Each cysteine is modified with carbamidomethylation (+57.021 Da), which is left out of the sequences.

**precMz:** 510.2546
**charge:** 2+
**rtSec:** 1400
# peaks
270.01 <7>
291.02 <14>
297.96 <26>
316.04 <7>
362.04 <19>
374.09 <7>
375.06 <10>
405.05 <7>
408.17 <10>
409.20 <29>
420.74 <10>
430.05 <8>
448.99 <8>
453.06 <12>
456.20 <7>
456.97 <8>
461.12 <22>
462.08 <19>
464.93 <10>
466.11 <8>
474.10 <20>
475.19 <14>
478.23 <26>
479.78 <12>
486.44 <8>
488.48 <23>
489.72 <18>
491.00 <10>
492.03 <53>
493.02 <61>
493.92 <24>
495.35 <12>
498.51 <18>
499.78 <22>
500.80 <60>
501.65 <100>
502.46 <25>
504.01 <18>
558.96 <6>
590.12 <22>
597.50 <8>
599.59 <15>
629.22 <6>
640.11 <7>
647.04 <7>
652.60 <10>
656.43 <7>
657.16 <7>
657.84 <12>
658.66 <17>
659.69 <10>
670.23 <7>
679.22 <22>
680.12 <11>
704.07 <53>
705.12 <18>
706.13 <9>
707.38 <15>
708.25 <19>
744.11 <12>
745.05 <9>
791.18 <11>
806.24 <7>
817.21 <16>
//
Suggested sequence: DSINEVAGSK
Assignment confidence: secure
Alternatives: none found
PTMs: none
Molecular formula: C41H70N12O18
Calculated monoisotopic mass: 1018.4931 Da
Precursor mass error: +1.5 ppm
Matched intensity: 28%
Backbone bonds with an ion: 6 of 9
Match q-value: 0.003
Residues the ladder does not order: D1-S2, G8-K10
Fragment ions: [(291.02, "y3"), (297.96, "b3-18"), (316.04, "b3"), (362.04, "y4"), (409.20, "y8^2+"), (430.05, "b4"), (461.12, "y5"), (500.80, "p-18^2+"), (558.96, "b5"), (590.12, "y6"), (640.11, "b6-18"), (704.07, "y7"), (705.12, "y7 13C"), (817.21, "y8")]

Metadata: The peptides result from digestion with trypsin. Precursor fragmentation: CID. Expect fragment mass errors of up to 0.5 m/z.